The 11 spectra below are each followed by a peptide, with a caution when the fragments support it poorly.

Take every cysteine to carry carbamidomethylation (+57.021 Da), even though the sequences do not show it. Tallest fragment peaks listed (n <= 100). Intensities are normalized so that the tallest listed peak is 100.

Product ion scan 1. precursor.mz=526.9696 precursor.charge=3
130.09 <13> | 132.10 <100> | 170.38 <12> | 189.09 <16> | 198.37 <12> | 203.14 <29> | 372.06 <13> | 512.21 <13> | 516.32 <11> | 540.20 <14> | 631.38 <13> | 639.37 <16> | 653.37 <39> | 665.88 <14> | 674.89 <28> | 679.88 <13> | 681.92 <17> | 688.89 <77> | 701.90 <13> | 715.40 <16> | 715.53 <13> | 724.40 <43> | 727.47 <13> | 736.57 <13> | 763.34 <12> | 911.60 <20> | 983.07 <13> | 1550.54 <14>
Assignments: 132.10 (y1+) | 203.14 (y2+) | 911.60 (y9+) | 681.92 (y13++) | 540.20 (b5+) | 653.37 (b12++) | 688.89 (b13++) | 724.40 (b14++) | 679.88 (b13-H2O++) | 715.40 (b14-H2O++) | 189.09 (a2+) | 512.21 (a5+)
Candidates:
#1 DTEGHKALARLLAAL	99%
Molecular formula: C69H119N21O21 | Theoretical neutral mass: 1577.8889 Da | Mass error: -1.2 ppm | From protein: Uncharacterized protein LOC113502037 (LOC113502037, A0A7E5WGF5)

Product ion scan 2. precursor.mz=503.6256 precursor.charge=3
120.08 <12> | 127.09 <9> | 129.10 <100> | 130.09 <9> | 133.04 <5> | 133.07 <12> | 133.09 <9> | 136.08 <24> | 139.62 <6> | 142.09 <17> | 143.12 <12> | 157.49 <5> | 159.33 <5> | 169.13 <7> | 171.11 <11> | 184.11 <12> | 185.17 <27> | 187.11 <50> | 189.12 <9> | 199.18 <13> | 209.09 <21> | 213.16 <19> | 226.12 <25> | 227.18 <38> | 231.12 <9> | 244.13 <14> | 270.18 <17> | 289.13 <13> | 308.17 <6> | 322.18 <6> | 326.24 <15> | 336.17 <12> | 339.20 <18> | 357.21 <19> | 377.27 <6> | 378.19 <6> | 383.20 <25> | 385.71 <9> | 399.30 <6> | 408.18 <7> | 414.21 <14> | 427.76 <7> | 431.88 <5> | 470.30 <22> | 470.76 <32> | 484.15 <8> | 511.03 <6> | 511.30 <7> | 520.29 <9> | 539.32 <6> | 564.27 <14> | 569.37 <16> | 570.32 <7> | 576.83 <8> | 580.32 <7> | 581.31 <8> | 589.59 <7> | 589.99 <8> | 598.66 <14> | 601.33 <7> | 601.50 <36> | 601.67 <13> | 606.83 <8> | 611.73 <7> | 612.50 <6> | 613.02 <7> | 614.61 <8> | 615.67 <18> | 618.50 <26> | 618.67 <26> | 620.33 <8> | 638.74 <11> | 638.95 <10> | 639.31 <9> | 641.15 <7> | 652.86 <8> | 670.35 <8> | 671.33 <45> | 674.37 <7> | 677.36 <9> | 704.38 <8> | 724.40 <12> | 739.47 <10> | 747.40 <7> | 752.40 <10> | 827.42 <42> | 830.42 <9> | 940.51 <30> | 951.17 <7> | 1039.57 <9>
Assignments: 189.12 (y2+) | 383.20 (y4+) | 511.30 (y5+) | 671.33 (y6+) | 336.17 (y6++) | 385.71 (y7++) | 827.42 (y8+) | 414.21 (y8++) | 940.51 (y9+) | 470.76 (y9++) | 1039.57 (y10+) | 520.29 (y10++) | 576.83 (y11++) | 244.13 (b2+) | 357.21 (b3+) | 470.30 (b4+) | 569.37 (b5+) | 739.47 (b7+) | 171.11 (y2-H2O+) | 226.12 (b2-H2O+) | 339.20 (b3-H2O+) | 270.18 (int(VLG)) | 308.17 (int(HGL)) | 326.24 (int(LLV)) | 133.04 (imm(C(cam)))
Candidates:
#1 DKLLVLGVCKHGLG	99%
Molecular formula: C67H117N19O18S | Theoretical neutral mass: 1507.8545 Da | Mass error: +0.3 ppm | From protein: Chromodomain-helicase-DNA-binding protein 7 (LOC113501251, A0A7E5WBN9)

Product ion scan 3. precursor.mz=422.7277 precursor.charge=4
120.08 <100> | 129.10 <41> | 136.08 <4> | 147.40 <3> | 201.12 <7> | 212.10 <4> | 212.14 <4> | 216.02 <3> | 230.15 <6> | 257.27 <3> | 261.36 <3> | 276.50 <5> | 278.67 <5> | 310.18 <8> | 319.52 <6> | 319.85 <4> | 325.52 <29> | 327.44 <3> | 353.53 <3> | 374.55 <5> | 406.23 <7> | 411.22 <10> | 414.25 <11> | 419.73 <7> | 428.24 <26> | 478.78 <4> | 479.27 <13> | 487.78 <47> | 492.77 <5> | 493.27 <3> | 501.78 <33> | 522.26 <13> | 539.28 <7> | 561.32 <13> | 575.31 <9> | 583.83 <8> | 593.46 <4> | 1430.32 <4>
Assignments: 310.18 (y2+) | 411.22 (y3+) | 539.28 (y4+) | 278.67 (b4++) | 428.24 (b7++) | 501.78 (b8++) | 575.31 (b9++) | 522.26 (y4-NH3+) | 419.73 (b7-NH3++) | 492.77 (b8-H2O++) | 493.27 (b8-NH3++) | 212.14 (int(TK-H2O)) | 230.15 (int(TK)) | 120.08 (imm(F)) | 136.08 (imm(Y))
Candidates:
#1 DRKRLGEFFQTKY	99%
Molecular formula: C77H118N22O21 | Theoretical neutral mass: 1686.8842 Da | Mass error: -1.5 ppm | From protein: 116 kDa U5 small nuclear ribonucleoprotein component (LOC113494621, A0A7E5VKK1)

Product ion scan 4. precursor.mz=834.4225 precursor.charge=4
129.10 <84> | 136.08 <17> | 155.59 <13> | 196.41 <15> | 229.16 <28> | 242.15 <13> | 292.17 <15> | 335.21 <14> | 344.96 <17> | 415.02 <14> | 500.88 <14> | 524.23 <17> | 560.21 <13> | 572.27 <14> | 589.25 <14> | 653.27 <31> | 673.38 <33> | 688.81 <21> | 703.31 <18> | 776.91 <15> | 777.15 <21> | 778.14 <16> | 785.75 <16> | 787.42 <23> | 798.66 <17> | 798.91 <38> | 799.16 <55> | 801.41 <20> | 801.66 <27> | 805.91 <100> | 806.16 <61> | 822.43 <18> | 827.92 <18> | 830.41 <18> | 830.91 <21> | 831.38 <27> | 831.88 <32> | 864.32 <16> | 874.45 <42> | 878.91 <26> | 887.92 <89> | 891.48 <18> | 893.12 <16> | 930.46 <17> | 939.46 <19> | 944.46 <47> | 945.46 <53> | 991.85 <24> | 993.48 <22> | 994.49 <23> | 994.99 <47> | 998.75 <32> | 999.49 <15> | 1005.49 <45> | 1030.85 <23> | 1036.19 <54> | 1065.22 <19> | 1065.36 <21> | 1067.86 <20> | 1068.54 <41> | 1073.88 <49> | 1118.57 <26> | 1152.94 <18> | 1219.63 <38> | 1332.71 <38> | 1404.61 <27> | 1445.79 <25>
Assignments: 229.16 (y2+) | 524.23 (b9++) | 653.27 (b11++) | 1404.61 (b12+) | 831.38 (b14++) | 887.92 (b15++) | 944.46 (b16++) | 994.99 (b17++) | 993.48 (b25+++) | 1036.19 (b26+++) | 1073.88 (b27+++) | 878.91 (b15-H2O++) | 673.38 (int(PRQYK)) | 136.08 (imm(Y)) | 831.88 (b14++ 13C)
Candidates:
#1 DKRAGECTEEEVEKIITIMSNPRQYKIP	90%
Molecular formula: C142H236N40O48S2 | Theoretical neutral mass: 3333.6697 Da | Mass error: -2.6 ppm | From protein: Small ribosomal subunit protein uS13 (LOC113493481, A0A2H4WW82)

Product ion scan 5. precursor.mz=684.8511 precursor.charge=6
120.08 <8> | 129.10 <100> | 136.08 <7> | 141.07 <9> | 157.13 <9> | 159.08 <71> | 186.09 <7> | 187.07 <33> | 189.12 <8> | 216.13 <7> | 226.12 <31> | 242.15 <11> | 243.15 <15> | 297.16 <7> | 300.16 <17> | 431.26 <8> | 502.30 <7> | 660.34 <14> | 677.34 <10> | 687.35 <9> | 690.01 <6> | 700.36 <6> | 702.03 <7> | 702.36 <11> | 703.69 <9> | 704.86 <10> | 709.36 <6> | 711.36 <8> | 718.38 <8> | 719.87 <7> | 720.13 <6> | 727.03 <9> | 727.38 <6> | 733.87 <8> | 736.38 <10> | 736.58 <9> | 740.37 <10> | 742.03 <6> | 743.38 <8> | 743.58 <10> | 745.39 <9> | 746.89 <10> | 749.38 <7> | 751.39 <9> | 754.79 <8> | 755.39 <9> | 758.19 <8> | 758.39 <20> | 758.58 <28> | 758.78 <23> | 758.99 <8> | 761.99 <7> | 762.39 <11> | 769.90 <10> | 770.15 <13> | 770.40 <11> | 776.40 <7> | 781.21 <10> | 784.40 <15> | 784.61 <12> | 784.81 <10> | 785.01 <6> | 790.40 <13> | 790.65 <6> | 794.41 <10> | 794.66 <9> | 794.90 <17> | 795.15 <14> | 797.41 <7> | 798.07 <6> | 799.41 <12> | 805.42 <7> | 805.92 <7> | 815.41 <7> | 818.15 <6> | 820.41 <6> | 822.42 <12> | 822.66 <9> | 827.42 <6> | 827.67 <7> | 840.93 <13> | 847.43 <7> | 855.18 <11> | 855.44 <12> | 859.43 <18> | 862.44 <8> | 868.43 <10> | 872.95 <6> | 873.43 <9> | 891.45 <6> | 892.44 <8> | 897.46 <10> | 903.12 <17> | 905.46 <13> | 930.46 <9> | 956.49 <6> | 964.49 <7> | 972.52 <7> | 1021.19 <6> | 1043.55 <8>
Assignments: 189.12 (y2+) | 431.26 (y4+) | 216.13 (y4++) | 502.30 (y5+) | 745.39 (y7+) | 859.43 (y8+) | 972.52 (y9+) | 1043.55 (y10+) | 805.42 (y16++) | 840.93 (y17++) | 905.46 (y18++) | 187.07 (b2+) | 300.16 (b3+) | 930.46 (b9+) | 956.49 (b28+++) | 1021.19 (b30+++) | 727.38 (y7-H2O+) | 740.37 (y15-NH3++) | 784.40 (b8-NH3+) | 159.08 (a2+)
Candidates:
#1 DAIQSKASEVGQAIHDKTSEAKEALTGTGHAINDQANKIG	90%
Molecular formula: C171H283N53O64 | Theoretical neutral mass: 4103.0519 Da | Mass error: +2.7 ppm | From protein: Ankyrin-1-like isoform X1 (LOC113497879, A0A7E5VYS0)

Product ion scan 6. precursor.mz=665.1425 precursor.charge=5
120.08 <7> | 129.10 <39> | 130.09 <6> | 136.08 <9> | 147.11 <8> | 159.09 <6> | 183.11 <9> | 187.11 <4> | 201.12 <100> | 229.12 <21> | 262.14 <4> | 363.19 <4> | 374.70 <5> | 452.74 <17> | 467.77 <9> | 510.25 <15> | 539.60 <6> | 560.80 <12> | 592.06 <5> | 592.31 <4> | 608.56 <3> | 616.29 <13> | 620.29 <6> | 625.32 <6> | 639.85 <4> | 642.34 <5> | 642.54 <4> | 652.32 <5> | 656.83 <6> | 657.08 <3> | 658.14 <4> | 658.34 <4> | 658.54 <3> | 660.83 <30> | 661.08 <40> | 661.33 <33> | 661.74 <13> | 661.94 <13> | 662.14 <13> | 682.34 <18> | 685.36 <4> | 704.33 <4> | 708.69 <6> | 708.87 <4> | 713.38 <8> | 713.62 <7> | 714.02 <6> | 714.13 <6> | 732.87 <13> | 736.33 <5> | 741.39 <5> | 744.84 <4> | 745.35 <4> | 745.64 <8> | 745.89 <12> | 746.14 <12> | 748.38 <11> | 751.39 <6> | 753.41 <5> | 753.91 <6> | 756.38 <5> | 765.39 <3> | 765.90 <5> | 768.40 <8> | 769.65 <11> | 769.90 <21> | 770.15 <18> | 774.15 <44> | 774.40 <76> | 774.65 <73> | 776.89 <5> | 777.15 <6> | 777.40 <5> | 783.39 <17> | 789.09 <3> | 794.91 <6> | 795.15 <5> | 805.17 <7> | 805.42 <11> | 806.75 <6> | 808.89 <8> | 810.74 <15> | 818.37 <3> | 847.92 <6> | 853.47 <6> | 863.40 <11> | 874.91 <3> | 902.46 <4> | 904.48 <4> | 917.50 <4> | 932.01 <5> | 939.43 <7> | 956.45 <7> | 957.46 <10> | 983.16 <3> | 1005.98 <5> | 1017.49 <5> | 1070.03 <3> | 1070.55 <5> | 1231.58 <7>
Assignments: 147.11 (y1+) | 262.14 (y2+) | 363.19 (y3+) | 620.29 (y5+) | 748.38 (y6+) | 374.70 (y6++) | 904.48 (y8+) | 452.74 (y8++) | 510.25 (y9++) | 1231.58 (y11+) | 616.29 (y11++) | 808.89 (y14++) | 539.60 (y14+++) | 708.69 (y19+++) | 751.39 (y20+++) | 789.09 (y21+++) | 229.12 (b2+) | 741.39 (b6+) | 957.46 (b8+) | 1070.55 (b9+) | 753.41 (b13++) | 853.47 (b15++) | 768.40 (b20+++) | 806.75 (b21+++) | 129.10 (y1-H2O+) | 130.09 (y1-NH3+) | 736.33 (y13-NH3++) | 201.12 (a2+) | 661.74 (precursor-NH3^5) | 661.94 (precursor-NH3^5 13C) | 662.14 (precursor-NH3^5 13C2) | 753.91 (b13++ 13C)
Candidates:
#1 DLNEIRSELKGLHTVKQEPDDGVKQETDK	99%
Molecular formula: C140H233N41O52 | Theoretical neutral mass: 3320.6848 Da | Mass error: -2.6 ppm | From protein: AT-rich interactive domain-containing protein 4A isoform X2 (LOC113504862, A0A7E5WQX1)

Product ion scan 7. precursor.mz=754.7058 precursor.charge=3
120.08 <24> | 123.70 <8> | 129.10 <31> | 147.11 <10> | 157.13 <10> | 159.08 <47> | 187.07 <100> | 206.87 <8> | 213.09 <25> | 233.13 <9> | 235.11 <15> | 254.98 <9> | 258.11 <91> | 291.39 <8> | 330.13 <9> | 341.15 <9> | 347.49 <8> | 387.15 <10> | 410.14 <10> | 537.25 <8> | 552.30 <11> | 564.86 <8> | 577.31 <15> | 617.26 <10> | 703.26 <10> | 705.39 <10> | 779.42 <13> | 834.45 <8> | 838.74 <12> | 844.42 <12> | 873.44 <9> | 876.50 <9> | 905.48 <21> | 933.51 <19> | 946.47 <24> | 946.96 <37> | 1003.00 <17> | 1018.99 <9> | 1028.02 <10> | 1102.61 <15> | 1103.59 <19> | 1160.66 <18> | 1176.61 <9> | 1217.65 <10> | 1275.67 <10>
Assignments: 577.31 (y5+) | 705.39 (y6+) | 834.45 (y7+) | 905.48 (y8+) | 1275.67 (y11+) | 946.47 (y17++) | 1003.00 (y18++) | 187.07 (b2+) | 258.11 (b3+) | 873.44 (y15-H2O++) | 159.08 (a2+) | 330.13 (int(AEE)) | 387.15 (int(GAEE)) | 946.96 (y17++ 13C)
Candidates:
#1 DAALGAEEMVEQLAEKKMGLE	90%
Molecular formula: C95H160N24O35S2 | Theoretical neutral mass: 2261.0919 Da | Mass error: +1.6 ppm | From protein: Dynactin subunit 1 (LOC113492373, A0A7E5VBP3)

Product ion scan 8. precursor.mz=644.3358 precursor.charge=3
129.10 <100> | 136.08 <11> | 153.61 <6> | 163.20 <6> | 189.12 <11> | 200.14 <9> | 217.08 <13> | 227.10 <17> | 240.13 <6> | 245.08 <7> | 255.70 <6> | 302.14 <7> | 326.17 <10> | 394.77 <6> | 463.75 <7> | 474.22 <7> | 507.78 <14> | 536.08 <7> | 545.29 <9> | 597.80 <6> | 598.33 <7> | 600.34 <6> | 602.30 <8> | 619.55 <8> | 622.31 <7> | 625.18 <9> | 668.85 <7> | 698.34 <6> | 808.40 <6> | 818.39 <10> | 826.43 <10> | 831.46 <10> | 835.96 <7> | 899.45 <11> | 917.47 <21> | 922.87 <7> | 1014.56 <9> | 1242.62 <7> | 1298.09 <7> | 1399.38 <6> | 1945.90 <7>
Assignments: 189.12 (y2+) | 1014.56 (y10+) | 507.78 (y10++) | 245.08 (b2+) | 474.22 (b4+) | 302.14 (b5++) | 818.39 (b7+) | 917.47 (b8+) | 1242.62 (b11+) | 600.34 (y6-H2O+) | 899.45 (b8-H2O+) | 217.08 (a2+) | 326.17 (int(VPE))
Candidates:
#1 DEKTESKVPEVATEAKVA	90%
Molecular formula: C82H139N21O32 | Theoretical neutral mass: 1929.9895 Da | Mass error: -2.0 ppm | From protein: BAG domain-containing protein Samui isoform X1 (LOC113494748, A0A7E5VL35)

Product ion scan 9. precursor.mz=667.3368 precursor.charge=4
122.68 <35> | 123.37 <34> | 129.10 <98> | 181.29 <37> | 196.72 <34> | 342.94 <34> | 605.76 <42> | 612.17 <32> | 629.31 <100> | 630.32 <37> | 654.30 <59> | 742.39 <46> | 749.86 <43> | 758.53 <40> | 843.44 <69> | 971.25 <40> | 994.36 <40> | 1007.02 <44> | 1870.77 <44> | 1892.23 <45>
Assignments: 629.31 (y5+) | 742.39 (y6+) | 843.44 (y7+) | 1007.02 (y17++) | 654.30 (b5+) | 605.76 (b10++)
Candidates:
#1 DKCIHPACNNKPKFITLFGRSY	60%

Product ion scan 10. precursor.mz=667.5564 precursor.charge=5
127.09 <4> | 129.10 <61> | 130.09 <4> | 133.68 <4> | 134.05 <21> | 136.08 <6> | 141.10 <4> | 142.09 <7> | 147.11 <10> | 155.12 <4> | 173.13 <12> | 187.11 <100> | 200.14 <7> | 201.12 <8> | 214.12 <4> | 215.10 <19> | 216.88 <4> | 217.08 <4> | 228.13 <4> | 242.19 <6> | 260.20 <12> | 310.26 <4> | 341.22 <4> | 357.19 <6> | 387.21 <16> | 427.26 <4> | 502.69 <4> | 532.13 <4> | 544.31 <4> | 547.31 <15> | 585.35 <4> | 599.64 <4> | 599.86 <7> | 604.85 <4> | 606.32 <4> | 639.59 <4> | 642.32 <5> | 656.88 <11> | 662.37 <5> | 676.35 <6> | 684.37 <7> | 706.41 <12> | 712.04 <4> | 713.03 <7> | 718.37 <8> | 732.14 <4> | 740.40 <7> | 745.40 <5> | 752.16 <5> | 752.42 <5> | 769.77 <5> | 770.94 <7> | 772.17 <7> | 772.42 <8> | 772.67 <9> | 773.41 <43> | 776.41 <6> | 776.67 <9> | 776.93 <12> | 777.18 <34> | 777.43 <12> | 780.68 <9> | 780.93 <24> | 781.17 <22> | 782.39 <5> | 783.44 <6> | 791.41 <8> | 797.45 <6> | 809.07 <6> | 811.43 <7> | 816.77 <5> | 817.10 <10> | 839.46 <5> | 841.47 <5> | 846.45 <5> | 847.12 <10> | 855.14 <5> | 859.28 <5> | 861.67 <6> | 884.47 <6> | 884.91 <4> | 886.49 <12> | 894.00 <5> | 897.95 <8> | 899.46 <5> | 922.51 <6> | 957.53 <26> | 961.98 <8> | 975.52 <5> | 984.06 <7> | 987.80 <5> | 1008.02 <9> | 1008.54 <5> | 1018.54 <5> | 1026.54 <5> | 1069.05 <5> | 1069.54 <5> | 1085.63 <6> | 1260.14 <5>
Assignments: 147.11 (y1+) | 260.20 (y2+) | 547.31 (y5+) | 676.35 (y6+) | 773.41 (y7+) | 387.21 (y7++) | 886.49 (y8+) | 957.53 (y9+) | 1085.63 (y10+) | 599.86 (y11++) | 656.88 (y12++) | 706.41 (y13++) | 1008.02 (y18++) | 846.45 (y22+++) | 215.10 (b2+) | 684.37 (b7+) | 797.45 (b8+) | 897.95 (b16++) | 961.98 (b17++) | 816.77 (b22+++) | 129.10 (y1-H2O+) | 130.09 (y1-NH3+) | 242.19 (y2-H2O+) | 187.11 (a2+) | 357.19 (int(NGGK)) | 817.10 (b22+++ 13C)
Candidates:
#1 DVNGGKIIWAKHSEMQQVNLKALPEGTEIK	99%
Molecular formula: C147H241N41O45S | Theoretical neutral mass: 3332.7551 Da | Mass error: -2.8 ppm | From protein: Coatomer subunit beta' (LOC113504086, A0A7E5WNS7)

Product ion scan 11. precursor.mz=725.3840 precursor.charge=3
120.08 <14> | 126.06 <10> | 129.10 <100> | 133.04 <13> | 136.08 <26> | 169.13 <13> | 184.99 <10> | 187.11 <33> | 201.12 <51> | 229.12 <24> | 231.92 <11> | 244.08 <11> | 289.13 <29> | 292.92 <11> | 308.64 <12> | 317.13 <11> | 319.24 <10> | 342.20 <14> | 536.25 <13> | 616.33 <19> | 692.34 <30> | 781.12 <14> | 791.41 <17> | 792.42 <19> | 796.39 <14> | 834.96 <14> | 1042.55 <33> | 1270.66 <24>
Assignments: 536.25 (y5+) | 692.34 (y7+) | 791.41 (y8+) | 229.12 (b2+) | 616.33 (b6+) | 1042.55 (b10+) | 1270.66 (b12+) | 201.12 (a2+) | 317.13 (int(GVC)) | 342.20 (int(LLD)) | 133.04 (imm(C(cam)))
Candidates:
#1 DIASKTPDTLLDIVGVCKSAA	90%
Molecular formula: C93H160N24O33S | Theoretical neutral mass: 2173.1300 Da | Mass error: +0.1 ppm | From protein: Replication protein A subunit (LOC113498438, A0A7E5W1Q7)

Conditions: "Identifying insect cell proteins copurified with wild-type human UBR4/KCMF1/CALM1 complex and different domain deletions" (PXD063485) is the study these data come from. Source organism: Trichoplusia ni. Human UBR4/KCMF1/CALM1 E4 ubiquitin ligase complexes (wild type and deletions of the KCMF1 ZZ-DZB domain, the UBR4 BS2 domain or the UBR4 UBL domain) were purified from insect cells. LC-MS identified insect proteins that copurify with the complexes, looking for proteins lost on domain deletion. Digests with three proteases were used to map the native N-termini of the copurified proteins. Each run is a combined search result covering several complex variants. Sample details: strain: High Five cells; material: purified recombinant human UBR4/KCMF1/CALM1 complex with copurified insect proteins; extract: HisTrap affinity and size-exclusion purification. Cleaved with Asp-N. Instrument and fragmentation method: Orbitrap Exploris 480, HCD.